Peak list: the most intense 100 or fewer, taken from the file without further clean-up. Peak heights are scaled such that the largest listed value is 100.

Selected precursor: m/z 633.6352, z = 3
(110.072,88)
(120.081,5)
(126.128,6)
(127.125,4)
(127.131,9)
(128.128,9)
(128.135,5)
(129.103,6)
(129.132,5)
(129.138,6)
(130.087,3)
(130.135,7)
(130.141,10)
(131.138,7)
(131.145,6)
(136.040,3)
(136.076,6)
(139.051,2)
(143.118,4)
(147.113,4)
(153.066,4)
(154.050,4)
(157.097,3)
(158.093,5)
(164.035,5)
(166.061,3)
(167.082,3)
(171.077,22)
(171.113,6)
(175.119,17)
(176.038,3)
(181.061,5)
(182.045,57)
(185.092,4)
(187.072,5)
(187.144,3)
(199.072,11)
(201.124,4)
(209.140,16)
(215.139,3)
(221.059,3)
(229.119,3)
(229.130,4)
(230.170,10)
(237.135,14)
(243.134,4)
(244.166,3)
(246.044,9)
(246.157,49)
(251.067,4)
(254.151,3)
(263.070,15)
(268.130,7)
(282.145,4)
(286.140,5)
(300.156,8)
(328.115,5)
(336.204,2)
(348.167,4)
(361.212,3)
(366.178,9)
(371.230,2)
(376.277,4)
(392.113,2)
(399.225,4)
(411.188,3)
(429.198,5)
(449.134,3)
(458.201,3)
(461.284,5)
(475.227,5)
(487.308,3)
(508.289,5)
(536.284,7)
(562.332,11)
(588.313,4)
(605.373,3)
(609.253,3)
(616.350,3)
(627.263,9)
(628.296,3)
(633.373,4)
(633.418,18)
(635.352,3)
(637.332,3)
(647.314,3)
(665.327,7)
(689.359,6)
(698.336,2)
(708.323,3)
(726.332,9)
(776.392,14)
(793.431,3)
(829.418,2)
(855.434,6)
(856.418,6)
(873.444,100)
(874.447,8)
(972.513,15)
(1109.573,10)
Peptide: DM[Oxidation]EGLEVHVPSTINDAR (very strong, 99%)
Molecular formula: C78H127N23O30S
Calculated mass: 1897.8840 Da
Mass error: -0.1 ppm
Cleavages seen: 12 of 16
Source protein: Adrenodoxin-like protein 2, mitochondrial (Fdx2, Q8SZA8)
Position in protein: 134-150
Marked peaks: 110.072 Imm-H, 126.128 reporter ion, 127.125 reporter ion, 127.131 reporter ion, 128.128 reporter ion, 128.135 reporter ion, 129.132 reporter ion, 129.138 reporter ion, 130.135 reporter ion, 130.141 reporter ion, 131.138 reporter ion, 131.145 reporter ion, 143.118 int(GL-28), 157.097 int(PS-28), 158.093 y1-17, 167.082 int(PS-18), 171.113 int(GL), 175.119 y1, 185.092 int(PS), 187.072 int(EG), 187.144 int(TI-28), 199.072 b2-64, 201.124 int(EV-28), 209.140 int(VH-28), 215.139 int(TI), 229.119 int(EV), 229.130 y2-17, 237.135 int(VH), 243.134 int(LE), 246.157 y2, 263.070 b2, 268.130 int(PST-18), 282.145 int(EGL-18), 286.140 int(PST), 300.156 int(EGL), 328.115 b3-64, 336.204 int(VHV), 348.167 int(EVH-18), 366.178 int(EVH), 392.113 b3, 399.225 int(GLEV), 429.198 int(EGLE), 449.134 b4, 458.201 y4-17, 475.227 y4, 588.313 y5, 627.263 b6-64, 628.296 int(PSTIND), 689.359 y6, 726.332 b7-64, 776.392 y7, 855.434 y8-18, 856.418 y8-17, 873.444 y8, 874.447 y8 iso1, 972.513 y9, 1109.573 y10

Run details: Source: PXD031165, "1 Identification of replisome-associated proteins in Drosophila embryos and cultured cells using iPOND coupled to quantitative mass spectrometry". The origin of the sample is Drosophila melanogaster. Sample conditions: extract: iPOND streptavidin pull-down of EdU-labelled nascent chromatin; multiplexed conditions: EdU pulse and thymidine chase replicates. The peptides come from proteins digested with trypsin. Frag. method: HCD.